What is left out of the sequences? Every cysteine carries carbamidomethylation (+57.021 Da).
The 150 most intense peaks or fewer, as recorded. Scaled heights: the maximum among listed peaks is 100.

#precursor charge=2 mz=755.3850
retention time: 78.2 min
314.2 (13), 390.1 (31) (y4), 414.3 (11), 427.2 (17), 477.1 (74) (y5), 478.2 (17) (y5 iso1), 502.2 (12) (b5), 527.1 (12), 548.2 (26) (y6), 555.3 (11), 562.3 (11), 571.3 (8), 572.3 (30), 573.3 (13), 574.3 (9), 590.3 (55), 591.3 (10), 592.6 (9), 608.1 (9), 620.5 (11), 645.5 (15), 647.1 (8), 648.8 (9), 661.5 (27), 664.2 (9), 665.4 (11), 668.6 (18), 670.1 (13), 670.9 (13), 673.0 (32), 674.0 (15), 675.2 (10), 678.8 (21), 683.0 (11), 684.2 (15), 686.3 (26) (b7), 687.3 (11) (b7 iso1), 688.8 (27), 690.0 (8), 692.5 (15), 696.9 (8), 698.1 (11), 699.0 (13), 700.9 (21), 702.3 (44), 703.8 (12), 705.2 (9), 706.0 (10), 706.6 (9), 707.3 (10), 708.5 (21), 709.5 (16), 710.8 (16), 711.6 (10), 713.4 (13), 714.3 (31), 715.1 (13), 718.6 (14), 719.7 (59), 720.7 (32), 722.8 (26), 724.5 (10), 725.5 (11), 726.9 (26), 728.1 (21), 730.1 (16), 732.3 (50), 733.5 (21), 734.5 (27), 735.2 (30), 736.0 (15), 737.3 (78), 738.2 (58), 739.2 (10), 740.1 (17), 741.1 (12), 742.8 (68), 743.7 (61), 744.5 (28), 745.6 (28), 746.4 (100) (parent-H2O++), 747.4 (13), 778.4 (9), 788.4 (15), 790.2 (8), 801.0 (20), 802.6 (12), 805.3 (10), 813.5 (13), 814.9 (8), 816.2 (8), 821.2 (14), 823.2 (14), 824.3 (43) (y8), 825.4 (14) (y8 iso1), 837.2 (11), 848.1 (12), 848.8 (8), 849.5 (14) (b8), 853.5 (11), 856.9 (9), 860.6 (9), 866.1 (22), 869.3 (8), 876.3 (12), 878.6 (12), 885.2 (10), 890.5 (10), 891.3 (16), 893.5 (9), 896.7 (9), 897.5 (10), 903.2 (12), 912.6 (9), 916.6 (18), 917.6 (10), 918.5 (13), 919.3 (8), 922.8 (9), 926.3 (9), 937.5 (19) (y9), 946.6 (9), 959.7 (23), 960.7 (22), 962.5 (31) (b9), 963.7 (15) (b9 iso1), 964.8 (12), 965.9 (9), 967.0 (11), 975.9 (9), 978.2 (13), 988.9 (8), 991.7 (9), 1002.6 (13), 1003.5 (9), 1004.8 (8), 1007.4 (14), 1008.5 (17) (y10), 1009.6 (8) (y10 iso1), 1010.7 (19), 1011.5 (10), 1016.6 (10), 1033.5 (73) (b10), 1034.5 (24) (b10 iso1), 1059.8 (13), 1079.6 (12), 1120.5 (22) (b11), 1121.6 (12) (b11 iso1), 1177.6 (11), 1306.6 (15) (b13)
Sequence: DIAMAALYLASDAGK
Estimated probability: 0.99
Elemental formula: C66H108N16O22S; Theoretical neutral mass: 1508.7545 Da; Precursor mass error: +0.6 ppm; Cleavages seen: 8 of 14; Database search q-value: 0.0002

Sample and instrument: Proteins were proteolysed with trypsin. Precursor fragmentation: CID. Fragments were measured at unit resolution, so match them within 0.5 m/z.